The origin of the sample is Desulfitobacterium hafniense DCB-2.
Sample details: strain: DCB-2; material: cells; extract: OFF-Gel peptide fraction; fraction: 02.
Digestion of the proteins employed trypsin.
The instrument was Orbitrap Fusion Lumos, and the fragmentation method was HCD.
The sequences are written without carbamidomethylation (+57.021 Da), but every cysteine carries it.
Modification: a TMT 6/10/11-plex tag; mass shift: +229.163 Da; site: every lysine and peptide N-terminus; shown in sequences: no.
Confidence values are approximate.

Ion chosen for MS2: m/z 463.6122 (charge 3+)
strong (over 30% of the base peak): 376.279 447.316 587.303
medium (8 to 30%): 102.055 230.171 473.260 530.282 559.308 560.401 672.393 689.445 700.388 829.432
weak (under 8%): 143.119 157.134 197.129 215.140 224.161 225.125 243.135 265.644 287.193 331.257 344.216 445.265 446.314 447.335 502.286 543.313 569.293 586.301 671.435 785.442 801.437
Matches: {"GGEGGIELAK": "99%"}
Mods: only the fixed ones; Molecular formula: C55[13C]8H107N13[15N]2O19; Precursor error: +5.1 ppm; Cleavages seen: 9 of 9; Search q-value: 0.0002; Protein's organism: Desulfitobacterium hafniense; Precursor neutral mass: 1387.815 Da; Residues whose order the peaks leave open: none
Identified fragments:
| m/z | ion |
|---|---|
| 102.055 | imm E |
| 215.140 | internal IE-CO |
| 224.161 | y2²⁺ |
| 225.125 | internal IE-H2O |
| 230.171 | intact tag |
| 243.135 | internal IE |
| 287.193 | b1 |
| 344.216 | b2 |
| 376.279 | y1 |
| 445.265 | a3 |
| 447.316 | y2 |
| 473.260 | b3 |
| 502.286 | a4 |
| 530.282 | b4 |
| 543.313 | y9-NH3²⁺ |
| 559.308 | a5 |
| 560.401 | y3 |
| 569.293 | b5-H2O |
| 587.303 | b5 |
| 671.435 | y4-H2O |
| 672.393 | a6 |
| 689.445 | y4 |
| 700.388 | b6 |
| 801.437 | a7 |
| 829.432 | b7 |